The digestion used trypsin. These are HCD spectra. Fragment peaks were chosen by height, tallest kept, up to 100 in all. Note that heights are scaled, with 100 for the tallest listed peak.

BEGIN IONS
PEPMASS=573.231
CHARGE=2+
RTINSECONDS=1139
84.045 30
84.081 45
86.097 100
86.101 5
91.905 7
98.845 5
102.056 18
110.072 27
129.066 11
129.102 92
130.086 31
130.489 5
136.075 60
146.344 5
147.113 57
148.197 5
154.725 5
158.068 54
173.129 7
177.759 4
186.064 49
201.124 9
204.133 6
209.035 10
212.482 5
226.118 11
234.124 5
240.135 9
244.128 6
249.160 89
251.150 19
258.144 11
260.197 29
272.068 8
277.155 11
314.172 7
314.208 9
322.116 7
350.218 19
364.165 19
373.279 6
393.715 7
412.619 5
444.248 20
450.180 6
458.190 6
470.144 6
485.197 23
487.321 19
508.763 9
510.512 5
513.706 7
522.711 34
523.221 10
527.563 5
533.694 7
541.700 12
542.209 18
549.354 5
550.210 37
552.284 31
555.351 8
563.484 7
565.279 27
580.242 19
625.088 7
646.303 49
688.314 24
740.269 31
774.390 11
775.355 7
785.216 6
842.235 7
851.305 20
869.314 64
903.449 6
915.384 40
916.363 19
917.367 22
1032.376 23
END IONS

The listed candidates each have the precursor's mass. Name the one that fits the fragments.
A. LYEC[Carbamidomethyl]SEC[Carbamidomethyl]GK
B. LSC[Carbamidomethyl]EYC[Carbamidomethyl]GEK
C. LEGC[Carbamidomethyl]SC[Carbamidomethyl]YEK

LYEC[Carbamidomethyl]SEC[Carbamidomethyl]GK, option A. Matches among the b and y ions: 8 for A, 3 for B and 2 for C.

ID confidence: 90%
Assignments:
84.045  immonium E-H2O
84.081  immonium K-NH3
86.097  immonium L/I
102.056  immonium E
129.102  y1-H2O
130.086  y1-NH3
136.075  immonium Y
147.113  y1
204.133  y2
249.160  a2
277.155  b2
364.165  y3
580.242  y5
740.269  y6
851.305  y7-H2O
869.314  y7
1032.376  y8